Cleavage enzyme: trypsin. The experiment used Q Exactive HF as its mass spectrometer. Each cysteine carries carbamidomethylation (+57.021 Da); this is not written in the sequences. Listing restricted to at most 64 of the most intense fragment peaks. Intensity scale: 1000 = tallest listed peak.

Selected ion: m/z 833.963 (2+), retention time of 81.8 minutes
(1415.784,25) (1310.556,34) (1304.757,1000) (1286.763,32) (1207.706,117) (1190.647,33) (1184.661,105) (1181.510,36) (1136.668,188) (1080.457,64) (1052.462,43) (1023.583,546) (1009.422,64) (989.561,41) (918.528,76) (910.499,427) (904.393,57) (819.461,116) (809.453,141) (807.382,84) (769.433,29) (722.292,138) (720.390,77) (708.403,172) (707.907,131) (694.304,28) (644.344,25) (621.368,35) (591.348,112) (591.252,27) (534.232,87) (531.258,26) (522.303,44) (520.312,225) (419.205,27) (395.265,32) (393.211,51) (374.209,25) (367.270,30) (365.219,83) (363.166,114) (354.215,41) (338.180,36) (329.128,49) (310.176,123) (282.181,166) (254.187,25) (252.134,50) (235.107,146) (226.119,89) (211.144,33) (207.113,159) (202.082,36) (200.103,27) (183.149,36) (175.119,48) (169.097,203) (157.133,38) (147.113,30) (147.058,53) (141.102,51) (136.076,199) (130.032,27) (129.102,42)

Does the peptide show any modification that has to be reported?
No, none.

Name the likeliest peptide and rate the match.
YAQPAILTTSVAIYR
Reliability: 99%
Alternatives: none found

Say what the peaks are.
136.076  immonium Y
141.102  int(PA-CO)
169.097  int(PA)
175.119  y1
200.103  int(AQ)
207.113  a2
226.119  int(QP)
235.107  b2
282.181  int(PAI)
338.180  y2
363.166  b3
395.265  int(PAIL)
522.303  y4
531.258  b5
621.368  y5
644.344  b6
707.907  y13-H2O++
708.403  y6
809.453  y7
910.499  y8
1023.583  y9
1136.668  y10
1207.706  y11
1304.757  y12
1415.784  y13-NH3

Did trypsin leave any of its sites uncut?
No missed sites.